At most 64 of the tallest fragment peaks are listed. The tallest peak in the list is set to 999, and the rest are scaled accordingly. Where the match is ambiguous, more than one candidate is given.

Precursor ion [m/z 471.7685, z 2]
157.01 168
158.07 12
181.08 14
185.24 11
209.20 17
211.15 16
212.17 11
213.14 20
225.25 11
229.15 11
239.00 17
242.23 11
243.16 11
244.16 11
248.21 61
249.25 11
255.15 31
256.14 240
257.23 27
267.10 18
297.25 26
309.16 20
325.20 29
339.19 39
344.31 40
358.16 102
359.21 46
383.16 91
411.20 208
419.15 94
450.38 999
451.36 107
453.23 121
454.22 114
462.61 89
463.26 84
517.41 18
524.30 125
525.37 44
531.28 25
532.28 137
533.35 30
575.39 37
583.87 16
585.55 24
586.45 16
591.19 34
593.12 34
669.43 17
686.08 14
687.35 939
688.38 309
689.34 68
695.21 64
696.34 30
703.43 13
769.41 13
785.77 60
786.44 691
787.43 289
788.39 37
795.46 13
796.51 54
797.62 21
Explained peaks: {"y2 +TK": 248.21, "y3 +Y": 411.20, "y4 +L": 524.30, "y5 +Y": 687.35, "y5++": 344.31, "y6 +V": 786.44, "b1 +(+43.01)-I": 157.01, "b2 +V": 256.14, "b3 +Y": 419.15, "b4 +L": 532.28, "b5 +Y": 695.21, "b6 +T": 796.51, "p-H2O++": 462.61, "y4 isotope": 525.37, "b4 isotope": 533.35, "y5 isotope": 688.38, "b5 isotope": 696.34, "y6 isotope": 787.43, "b6 isotope": 797.62}
Call: (+43.01)-IVYLYTK
Estimated probability: 85%
Runners-up: another sequence or form (prob. 15%)
Calculated monoisotopic mass: 941.5222 Da; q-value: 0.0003; Order taken from the database: none

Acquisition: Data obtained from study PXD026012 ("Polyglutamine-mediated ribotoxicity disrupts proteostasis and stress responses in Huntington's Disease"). Species listed for the study: Homo sapiens and Mus musculus. The study asks how polyglutamine-expanded huntingtin disrupts translation, leading to ribosome pausing, collisions and eIF5A depletion in Huntington's disease models. Proteomics was done on isolated polysomes, including RNase-digested polysomes, and on detergent-resistant aggregate fractions from HD mouse brain and cultured cells. Proteins were proteolysed with trypsin. The fragment scans are low resolution (about ±0.5 m/z).